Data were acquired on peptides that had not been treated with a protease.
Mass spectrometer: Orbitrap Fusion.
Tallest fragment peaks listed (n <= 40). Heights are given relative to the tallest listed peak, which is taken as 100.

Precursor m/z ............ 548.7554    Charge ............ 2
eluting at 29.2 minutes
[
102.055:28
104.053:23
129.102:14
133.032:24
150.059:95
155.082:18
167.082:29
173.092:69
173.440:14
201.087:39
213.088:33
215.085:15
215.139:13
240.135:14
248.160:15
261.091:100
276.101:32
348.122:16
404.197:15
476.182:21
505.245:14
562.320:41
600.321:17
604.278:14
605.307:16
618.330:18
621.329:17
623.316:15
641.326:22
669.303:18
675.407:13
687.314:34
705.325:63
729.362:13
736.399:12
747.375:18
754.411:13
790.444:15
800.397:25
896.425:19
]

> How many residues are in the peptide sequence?
A total of 9 residues.

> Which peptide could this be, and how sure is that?
AEM[+15.9949]QKTIEM (prob. 0.99)

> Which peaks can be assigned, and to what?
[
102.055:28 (imm(E))
104.053:23 (imm(M))
129.102:14 (n/a)
133.032:24 (n/a)
150.059:95 (y1+)
155.082:18 (n/a)
167.082:29 (n/a)
173.092:69 (a2+)
173.440:14 (n/a)
201.087:39 (b2+)
213.088:33 (n/a)
215.085:15 (n/a)
215.139:13 (internal TI)
240.135:14 (n/a)
248.160:15 (n/a)
261.091:100 (y2-H2O+)
276.101:32 (internal M[+15.9949]Q)
348.122:16 (b3+)
404.197:15 (internal M[+15.9949]QK)
476.182:21 (b4+)
505.245:14 (internal M[+15.9949]QKT)
562.320:41 (n/a)
600.321:17 (n/a)
604.278:14 (b5+)
605.307:16 (n/a)
618.330:18 (n/a)
621.329:17 (y5+)
623.316:15 (n/a)
641.326:22 (b6-CH4SO+)
669.303:18 (n/a)
675.407:13 (n/a)
687.314:34 (b6-H2O+)
705.325:63 (b6+)
729.362:13 (n/a)
736.399:12 (n/a)
747.375:18 (n/a)
754.411:13 (b7-CH4SO+)
790.444:15 (n/a)
800.397:25 (b7-H2O+)
896.425:19 (y7+)
]

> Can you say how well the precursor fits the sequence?
Compared with the calculated m/z (548.7543), the error amounts to +2.0 ppm.

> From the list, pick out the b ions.
b2, b3, b4, b5 and b6.